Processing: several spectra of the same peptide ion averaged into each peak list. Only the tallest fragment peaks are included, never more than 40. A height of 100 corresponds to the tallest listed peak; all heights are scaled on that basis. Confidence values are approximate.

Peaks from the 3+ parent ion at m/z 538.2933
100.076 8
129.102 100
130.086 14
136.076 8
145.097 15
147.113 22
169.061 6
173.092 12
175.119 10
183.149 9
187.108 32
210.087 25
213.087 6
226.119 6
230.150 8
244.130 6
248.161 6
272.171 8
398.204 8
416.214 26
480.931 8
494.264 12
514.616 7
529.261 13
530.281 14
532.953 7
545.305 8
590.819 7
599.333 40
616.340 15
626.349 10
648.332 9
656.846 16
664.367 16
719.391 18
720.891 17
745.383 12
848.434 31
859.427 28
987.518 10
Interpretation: ATKDPIKNEANNGLK
Estimated probability: 99%
Modified residues: none | Formula: C68H117N21O24 | Calculated mass: 1611.8580 Da | Bond coverage: 10 of 14 | Residues the ladder does not order: P5-I6, N11-L14
Interpreted peaks: y1 +K 147.113, y5 545.305, y6 +A 616.340, y7 +E 745.383, y8 +N 859.427, y9 +K 987.518, y9²⁺ 494.264, y11²⁺ +PI 599.333, y12²⁺ +D 656.846, y13²⁺ +K 720.891, y13³⁺ 480.931, y14³⁺ +T 514.616, b2 +AT 173.092, b4 +KD 416.214, b6 +PI 626.349, y1-H2O 129.102, y1-NH3 130.086, y11-NH3²⁺ 590.819, y12-NH3²⁺ 648.332, b4-H2O 398.204, a2 145.097, int(DP) 213.087, int(TK) 230.150, int(KD) 244.130

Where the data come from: The sample originates from Escherichia coli. Method used for fragmentation: HCD.